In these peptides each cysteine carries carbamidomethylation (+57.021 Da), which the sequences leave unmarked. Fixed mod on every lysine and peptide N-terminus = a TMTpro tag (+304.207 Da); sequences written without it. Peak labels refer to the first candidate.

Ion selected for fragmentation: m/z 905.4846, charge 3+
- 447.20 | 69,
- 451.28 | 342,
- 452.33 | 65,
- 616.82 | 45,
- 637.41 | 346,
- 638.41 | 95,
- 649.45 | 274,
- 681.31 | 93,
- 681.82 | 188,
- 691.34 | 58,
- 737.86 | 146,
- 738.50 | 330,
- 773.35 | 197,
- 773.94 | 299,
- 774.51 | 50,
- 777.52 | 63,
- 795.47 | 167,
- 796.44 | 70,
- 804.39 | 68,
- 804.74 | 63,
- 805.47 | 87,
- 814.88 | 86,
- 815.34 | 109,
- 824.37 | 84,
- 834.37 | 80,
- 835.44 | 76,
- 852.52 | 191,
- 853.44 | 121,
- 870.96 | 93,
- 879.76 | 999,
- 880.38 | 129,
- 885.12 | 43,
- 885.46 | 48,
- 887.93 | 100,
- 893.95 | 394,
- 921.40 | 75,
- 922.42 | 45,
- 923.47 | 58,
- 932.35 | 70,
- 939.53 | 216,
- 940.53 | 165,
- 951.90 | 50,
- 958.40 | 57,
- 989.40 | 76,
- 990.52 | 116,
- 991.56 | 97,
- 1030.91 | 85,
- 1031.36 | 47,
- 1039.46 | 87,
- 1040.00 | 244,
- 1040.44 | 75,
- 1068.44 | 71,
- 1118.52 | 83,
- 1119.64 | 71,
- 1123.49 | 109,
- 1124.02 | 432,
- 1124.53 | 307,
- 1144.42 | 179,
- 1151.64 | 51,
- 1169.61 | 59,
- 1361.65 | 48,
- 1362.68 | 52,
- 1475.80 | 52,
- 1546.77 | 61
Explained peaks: {"451.28": "y(1)", "637.41": "y(2)", "738.50": "y(3)", "795.47": "y(4)", "852.52": "y(5)", "939.53": "y(6)", "1068.44": "y(7)", "1169.61": "y(8)", "834.37": "y(14)(2+)", "447.20": "b(2)", "691.34": "b(4)", "804.39": "b(5)", "990.52": "b(6)", "1118.52": "b(8)", "616.82": "b(10)(2+)", "1361.65": "b(11)", "681.82": "b(11)(2+)", "737.86": "b(12)(2+)", "773.35": "b(13)(2+)", "824.37": "b(14)(2+)", "1040.00": "b(19)(2+)", "777.52": "y(4)-H2O", "1151.64": "y(8)-H2O", "814.88": "b(14)-H2O(2+)", "879.76": "b(15)-H2O(2+)", "1123.49": "b(20)-H2O(2+)", "452.33": "y(1) M+1", "638.41": "y(2) M+1", "796.44": "y(4) M+1", "853.44": "y(5) M+1", "940.53": "y(6) M+1", "1119.64": "b(8) M+1"}
Possible peptides:
#1 AAPFIWGAGGELATESGGTWK: firm
Calculated mass: 2713.4361 Da; Explained intensity: 57%; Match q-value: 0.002; Species: Streptomyces formicae; Peptide ends: one end was not made by the enzyme

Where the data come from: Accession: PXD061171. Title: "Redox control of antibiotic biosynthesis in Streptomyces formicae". Biological source: Streptomyces formicae. The sample: material: whole-cell biomass; medium: SFM agar; time: 5 days growth. The peptides result from digestion with trypsin. Mass spectrometer: Orbitrap Eclipse. Fragmentation method: CID. Fragment masses are of low resolution, good to about 0.5 m/z.